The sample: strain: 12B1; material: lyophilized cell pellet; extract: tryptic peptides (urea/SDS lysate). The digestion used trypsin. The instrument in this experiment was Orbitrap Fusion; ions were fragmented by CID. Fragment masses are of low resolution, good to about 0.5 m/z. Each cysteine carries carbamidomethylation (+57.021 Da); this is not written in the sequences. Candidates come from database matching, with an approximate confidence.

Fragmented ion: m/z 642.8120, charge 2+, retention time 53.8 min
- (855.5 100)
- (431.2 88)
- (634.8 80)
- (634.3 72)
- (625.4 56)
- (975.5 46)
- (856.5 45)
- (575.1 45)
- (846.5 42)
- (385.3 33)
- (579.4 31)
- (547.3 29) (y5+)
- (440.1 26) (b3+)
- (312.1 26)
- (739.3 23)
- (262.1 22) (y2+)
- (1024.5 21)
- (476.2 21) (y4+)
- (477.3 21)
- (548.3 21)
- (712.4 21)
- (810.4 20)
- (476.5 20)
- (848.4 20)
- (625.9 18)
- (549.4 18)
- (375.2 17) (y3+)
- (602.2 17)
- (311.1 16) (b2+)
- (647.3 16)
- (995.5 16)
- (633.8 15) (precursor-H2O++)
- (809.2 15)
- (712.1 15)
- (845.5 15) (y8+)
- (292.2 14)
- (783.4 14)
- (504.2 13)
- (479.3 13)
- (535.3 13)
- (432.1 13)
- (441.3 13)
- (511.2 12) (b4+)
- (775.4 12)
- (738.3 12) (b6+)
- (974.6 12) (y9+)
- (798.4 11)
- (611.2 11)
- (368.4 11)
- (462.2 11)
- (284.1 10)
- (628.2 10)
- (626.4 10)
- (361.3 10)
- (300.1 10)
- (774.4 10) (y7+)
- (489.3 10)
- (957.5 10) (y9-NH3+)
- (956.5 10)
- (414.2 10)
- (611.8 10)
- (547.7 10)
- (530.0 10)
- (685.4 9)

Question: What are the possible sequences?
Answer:
1) M[Oxidation]YEAQVATLSR [secure]

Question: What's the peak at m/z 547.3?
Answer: m/z 547.3: y5+, the last 5 residues (ATLSR), charge 1+.

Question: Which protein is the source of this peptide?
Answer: Uncharacterized protein (AB1Y20_002485, A0AB34JAR8), residues 190 to 200.

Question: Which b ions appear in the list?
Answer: b2, b3, b4 and b6.

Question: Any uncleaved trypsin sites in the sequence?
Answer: Missed sites: 0.